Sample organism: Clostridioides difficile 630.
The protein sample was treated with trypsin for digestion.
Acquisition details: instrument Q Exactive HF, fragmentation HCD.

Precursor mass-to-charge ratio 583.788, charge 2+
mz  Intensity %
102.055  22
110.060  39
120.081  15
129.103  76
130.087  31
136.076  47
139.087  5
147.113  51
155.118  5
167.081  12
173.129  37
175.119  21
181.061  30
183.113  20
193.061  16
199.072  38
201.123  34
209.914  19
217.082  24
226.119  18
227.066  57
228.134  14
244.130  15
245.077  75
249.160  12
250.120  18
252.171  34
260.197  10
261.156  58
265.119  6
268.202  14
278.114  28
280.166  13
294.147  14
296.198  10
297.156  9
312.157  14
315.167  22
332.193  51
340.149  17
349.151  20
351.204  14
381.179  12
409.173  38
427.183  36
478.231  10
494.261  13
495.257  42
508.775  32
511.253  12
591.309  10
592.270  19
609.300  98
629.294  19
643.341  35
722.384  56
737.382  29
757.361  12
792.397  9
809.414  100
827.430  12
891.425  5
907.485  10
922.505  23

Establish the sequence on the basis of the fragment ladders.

Precursor neutral mass is 1165.561 Da (m/z 583.788, charge state 2+).

The y ladder begins at 19.018 (water plus a proton) and is read from the C-terminus:
y1 147.113: +128.095 = K
y2 261.156: +114.043 = N
y3 332.193: +71.037 = A
y4 495.257: +163.064 = Y
y5 609.300: +114.043 = N
y6 722.384: +113.084 = L/I
y7 809.414: +87.030 = S
y8 922.505: +113.091 = L/I
What remains between the final y ion and the whole peptide (MH+)? 244.06 = perhaps D + E (order unknown)

Result: [gap 244.06]LSLNYANK, incomplete where a mass is shown. Any L could be I.

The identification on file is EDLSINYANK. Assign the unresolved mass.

The gap of 244.06 is ED, calculated 244.070.
Whole peptide: calculated 1165.562 Da, measured 1165.561.

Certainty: 99%
Peak identities:
* 809.414 = y7
* 609.300 = y5
* 129.103 = y1-H2O
* 245.077 = b2
* 261.156 = y2
* 227.066 = b2-H2O
* 722.384 = y6
* 147.113 = y1
* 332.193 = y3
* 136.076 = immonium Y
* 495.257 = y4
* 173.129 = int LS-CO
* 427.183 = b4-H2O
* 201.123 = int LS
* 130.087 = y1-NH3
* 278.114 = int NY
* 217.082 = a2
* 922.505 = y8
* 315.167 = y3-NH3
* 102.055 = a1
* 349.151 = int NYA
* 183.113 = int LS-H2O
* 592.270 = y5-NH3
* 250.120 = int NY-CO
* 340.149 = b3-H2O
* 244.130 = y2-NH3
* 228.134 = int IN
* 478.231 = y4-NH3
* 792.397 = y7-NH3